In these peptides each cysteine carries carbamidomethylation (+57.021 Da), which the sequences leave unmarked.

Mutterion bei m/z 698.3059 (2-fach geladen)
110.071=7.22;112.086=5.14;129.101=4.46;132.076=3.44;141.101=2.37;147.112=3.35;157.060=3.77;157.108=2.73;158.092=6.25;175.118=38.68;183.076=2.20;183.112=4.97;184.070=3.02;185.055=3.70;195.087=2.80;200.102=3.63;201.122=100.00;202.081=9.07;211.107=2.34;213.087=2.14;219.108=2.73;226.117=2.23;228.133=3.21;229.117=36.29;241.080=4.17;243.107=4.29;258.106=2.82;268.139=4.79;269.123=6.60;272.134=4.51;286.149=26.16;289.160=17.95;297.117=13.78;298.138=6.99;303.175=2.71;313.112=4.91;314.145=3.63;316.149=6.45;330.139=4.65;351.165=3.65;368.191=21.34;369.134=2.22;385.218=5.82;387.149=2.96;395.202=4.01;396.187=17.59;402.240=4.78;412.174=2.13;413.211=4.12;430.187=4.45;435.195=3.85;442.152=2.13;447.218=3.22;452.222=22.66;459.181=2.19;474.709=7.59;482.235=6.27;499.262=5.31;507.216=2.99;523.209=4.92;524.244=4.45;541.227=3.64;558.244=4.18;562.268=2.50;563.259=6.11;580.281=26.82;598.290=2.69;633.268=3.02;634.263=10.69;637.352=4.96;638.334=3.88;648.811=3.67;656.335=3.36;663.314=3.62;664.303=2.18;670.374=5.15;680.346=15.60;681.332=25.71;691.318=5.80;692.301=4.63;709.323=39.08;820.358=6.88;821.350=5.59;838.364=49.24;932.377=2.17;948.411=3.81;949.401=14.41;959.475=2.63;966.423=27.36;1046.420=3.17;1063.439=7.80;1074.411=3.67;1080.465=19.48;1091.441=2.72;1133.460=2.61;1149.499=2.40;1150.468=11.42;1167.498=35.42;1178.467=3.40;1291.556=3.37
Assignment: DLSNQEEQYNR
Reliability: almost certain
Modified residues: none; Elemental formula: C56H86N18O24; Error: -6.4 ppm; Bond coverage: 9 of 10; From protein: Zinc finger C3H1 domain-containing protein (ZFC3H1, O60293); Observed mass: 1394.597 Da; Order taken from the database: D1-L2
Marked peaks:
  112.086 R-NH3 immonium
  157.108 y1-H2O
  158.092 y1-NH3
  175.118 y1
  184.070 int SN-H2O
  201.122 a2
  202.081 int SN
  211.107 b2-H2O
  229.117 b2
  243.107 int NQ
  258.106 int QE
  272.134 y2-NH3
  289.160 y2
  298.138 b3-H2O
  316.149 b3
  330.139 int SNQ
  387.149 int QEE
  430.187 b4
  435.195 y3-NH3
  452.222 y3
  459.181 int SNQE
  474.709 y7-H2O^2
  541.227 b5-NH3
  558.244 b5
  562.268 y4-H2O
  563.259 y4-NH3
  580.281 y4
  691.318 y5-H2O
  692.301 y5-NH3
  709.323 y5
  820.358 y6-H2O
  838.364 y6
  948.411 y7-H2O
  949.401 y7-NH3
  966.423 y7
  1063.439 y8-NH3
  1080.465 y8
  1150.468 y9-NH3
  1167.498 y9

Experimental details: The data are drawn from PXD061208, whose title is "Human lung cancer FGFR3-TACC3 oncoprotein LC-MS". The specimen is from Homo sapiens. The sample: strain: A549; material: cell lysate immunoprecipitate; genotype: FGFR3 overexpression; extract: anti-FLAG immunoprecipitation. The protein sample was treated with trypsin for digestion. The mass spectrometer used was Orbitrap Exploris 480, with HCD as the fragmentation method.